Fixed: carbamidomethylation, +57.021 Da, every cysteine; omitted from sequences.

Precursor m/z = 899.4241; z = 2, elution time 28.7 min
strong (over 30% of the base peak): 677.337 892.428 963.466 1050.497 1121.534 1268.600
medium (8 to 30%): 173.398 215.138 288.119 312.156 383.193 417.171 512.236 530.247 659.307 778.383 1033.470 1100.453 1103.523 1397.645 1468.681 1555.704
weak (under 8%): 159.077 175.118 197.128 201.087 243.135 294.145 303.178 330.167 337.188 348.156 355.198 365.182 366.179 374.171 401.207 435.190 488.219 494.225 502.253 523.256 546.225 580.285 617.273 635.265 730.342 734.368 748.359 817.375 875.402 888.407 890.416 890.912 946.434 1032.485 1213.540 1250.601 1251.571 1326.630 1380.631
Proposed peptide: Q[Deamidated]LSAEFASANTPGGYQR - firm
PTMs: deamidation on Q1 | Monoisotopic mass: 1796.8329 Da | Precursor error: +0.4 ppm | Explained intensity: 88% | Bond coverage: 13 of 16 | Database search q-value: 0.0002 | From protein: Uncharacterized protein (FEAC_18150, A0A0D8FT46) | Position in protein: 321-337 | Taxon: Ferrimicrobium acidiphilum | Order taken from the database: Q1-L2, G13-Y15
Fragment matches:
175.118	y1
303.178	y2
580.285	y5
677.337	y6
778.383	y7
892.428	y8
963.466	y9
1050.497	y10
1121.534	y11
1268.600	y12
1397.645	y13
1468.681	y14
1555.704	y15
243.135	b2
330.167	b3
401.207	b4
530.247	b5
748.359	b7
875.402	y8-NH3
946.434	y9-NH3
1032.485	y10-H2O
1033.470	y10-NH3
1103.523	y11-H2O
1250.601	y12-H2O
1251.571	y12-NH3
1380.631	y13-NH3
312.156	b3-H2O
383.193	b4-H2O
512.236	b5-H2O
659.307	b6-H2O
730.342	b7-H2O
817.375	b8-H2O
888.407	b9-H2O
215.138	a2
502.253	a5
890.416	p-H2O++
890.912	p-NH3++
159.077	SA internal
201.087	AE internal
288.119	SAE internal
348.156	AEF internal
435.190	SAEF internal

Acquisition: Sample origin: Ferrimicrobium acidiphilum DSM 19497. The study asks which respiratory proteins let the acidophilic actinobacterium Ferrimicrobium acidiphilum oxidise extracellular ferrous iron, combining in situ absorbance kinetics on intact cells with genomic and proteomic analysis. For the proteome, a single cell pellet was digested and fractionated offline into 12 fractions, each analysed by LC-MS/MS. Conditions of this sample: run type: fraction series; strain: DSM 19497; material: cells; fraction: basic reverse phase fraction 07. Protein cleavage by trypsin. Run on Orbitrap Fusion, fragmented with HCD.